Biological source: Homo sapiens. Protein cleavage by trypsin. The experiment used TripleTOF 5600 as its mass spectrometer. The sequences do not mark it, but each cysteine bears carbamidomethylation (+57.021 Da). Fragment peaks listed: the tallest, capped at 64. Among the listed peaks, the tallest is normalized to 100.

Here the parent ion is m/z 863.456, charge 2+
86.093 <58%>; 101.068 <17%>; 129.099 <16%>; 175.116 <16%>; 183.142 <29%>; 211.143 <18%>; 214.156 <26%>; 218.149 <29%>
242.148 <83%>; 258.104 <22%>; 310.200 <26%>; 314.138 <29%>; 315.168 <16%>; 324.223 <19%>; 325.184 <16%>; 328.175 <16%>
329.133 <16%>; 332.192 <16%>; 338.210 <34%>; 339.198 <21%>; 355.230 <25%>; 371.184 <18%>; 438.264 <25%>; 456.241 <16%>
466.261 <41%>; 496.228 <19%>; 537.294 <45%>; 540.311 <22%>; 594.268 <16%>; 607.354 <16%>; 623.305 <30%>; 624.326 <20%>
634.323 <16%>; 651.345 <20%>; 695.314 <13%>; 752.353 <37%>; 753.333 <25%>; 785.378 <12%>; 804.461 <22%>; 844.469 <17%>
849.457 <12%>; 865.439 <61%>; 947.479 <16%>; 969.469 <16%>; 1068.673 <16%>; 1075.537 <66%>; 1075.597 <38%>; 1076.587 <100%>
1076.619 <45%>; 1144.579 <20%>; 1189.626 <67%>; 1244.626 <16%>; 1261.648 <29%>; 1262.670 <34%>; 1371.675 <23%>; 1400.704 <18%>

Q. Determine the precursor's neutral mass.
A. 1724.897 Da, obtained as 2 × (m/z − 1.00728).

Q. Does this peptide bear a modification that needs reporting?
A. Yes, list cyclisation to pyroglutamate on the N-terminus.

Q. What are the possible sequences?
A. (-17.03)-QLLQANPILESFGNAK (confidence 99%)

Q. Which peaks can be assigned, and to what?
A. 218.15 y2; 332.19 y3; 623.31 y6; 752.35 y7; 865.44 y8; 1075.60 y10; 1189.63 y11; 338.21 b3; 466.26 b4; 537.29 b5; 651.35 b6; 315.17 y3-NH3; 1371.68 y13-NH3; 634.32 b6-NH3; 844.47 b8-NH3; 325.18 int. NPI; 355.23 int. LLQ

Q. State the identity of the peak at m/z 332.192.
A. The annotation at m/z 332.192 is y3, which stands for the last 3 residues (NAK), charge 1+.

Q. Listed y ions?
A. y2, y3, y6, y7, y8, y10 and y11.